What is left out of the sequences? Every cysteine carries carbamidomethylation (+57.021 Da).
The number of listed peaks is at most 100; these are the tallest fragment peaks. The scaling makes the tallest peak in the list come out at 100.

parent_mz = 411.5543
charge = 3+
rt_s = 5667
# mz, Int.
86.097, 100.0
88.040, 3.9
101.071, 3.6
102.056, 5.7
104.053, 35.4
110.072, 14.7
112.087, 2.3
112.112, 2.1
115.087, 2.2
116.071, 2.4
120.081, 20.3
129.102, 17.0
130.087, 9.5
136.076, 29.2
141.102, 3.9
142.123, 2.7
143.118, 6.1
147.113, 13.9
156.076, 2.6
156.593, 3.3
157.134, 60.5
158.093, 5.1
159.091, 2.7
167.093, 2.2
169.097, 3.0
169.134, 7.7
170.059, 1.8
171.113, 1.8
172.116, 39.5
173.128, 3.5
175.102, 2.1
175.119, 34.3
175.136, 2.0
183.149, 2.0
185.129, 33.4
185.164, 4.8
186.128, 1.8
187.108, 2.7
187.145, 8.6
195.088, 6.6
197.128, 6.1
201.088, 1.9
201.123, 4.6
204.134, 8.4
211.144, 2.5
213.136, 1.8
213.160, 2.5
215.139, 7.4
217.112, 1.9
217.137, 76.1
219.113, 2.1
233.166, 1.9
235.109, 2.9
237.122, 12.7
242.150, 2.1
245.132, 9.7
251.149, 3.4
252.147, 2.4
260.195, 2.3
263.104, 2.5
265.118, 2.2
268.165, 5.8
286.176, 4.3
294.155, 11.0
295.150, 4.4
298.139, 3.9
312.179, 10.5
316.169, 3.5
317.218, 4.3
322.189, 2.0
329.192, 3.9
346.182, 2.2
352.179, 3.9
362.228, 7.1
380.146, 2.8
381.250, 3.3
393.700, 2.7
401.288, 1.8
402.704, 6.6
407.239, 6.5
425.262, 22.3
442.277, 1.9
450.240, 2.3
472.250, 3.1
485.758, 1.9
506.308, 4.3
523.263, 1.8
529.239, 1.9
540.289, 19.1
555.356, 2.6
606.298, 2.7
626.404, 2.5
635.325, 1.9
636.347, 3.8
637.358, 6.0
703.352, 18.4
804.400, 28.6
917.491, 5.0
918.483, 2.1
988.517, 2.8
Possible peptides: {"MIALTYDLHR": 0.99}
Modifications: none | Error: +2.2 ppm | Cleavages seen: 8 of 9 | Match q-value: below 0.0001 | Organism: Caenorhabditis elegans | Neutral mass: 1231.641 Da | Stretches of unproven order: M1-I2
What each peak is:
- y1, 175.12
- y2, 312.18
- y2 2+, 156.59
- y3, 425.26
- y3 2+, 213.14
- y4, 540.29
- y5, 703.35
- y5 2+, 352.18
- y6, 804.40
- y6 2+, 402.70
- y7, 917.49
- y8, 988.52
- b2, 245.13
- b3, 316.17
- y1-NH3, 158.09
- y2-NH3, 295.15
- y4-NH3, 523.26
- y6-H2O 2+, 393.70
- y7-H2O 2+, 450.24
- y8-H2O 2+, 485.76
- a2, 217.14
- internal-IA-CO, 157.13
- internal-IA, 185.13
- internal-LT-CO, 187.15
- internal-LT-H2O, 197.13
- internal-LT, 215.14
- internal-TY-CO, 237.12
- internal-LH, 251.15
- internal-TY, 265.12
- internal-ALT-H2O, 268.17
- internal-ALT, 286.18
- internal-TYD, 380.15
- internal-YDLH, 529.24
- imm. L/I, 86.10
- imm. D, 88.04
- imm. M, 104.05
- imm. H, 110.07
- imm. R-NH3, 112.09
- imm. Y, 136.08

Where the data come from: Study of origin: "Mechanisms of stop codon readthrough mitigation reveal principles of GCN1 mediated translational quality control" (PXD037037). Organisms in this study: Caenorhabditis elegans and Homo sapiens. The protease here was trypsin. Precursors were fragmented using HCD; instrument: Q Exactive HF.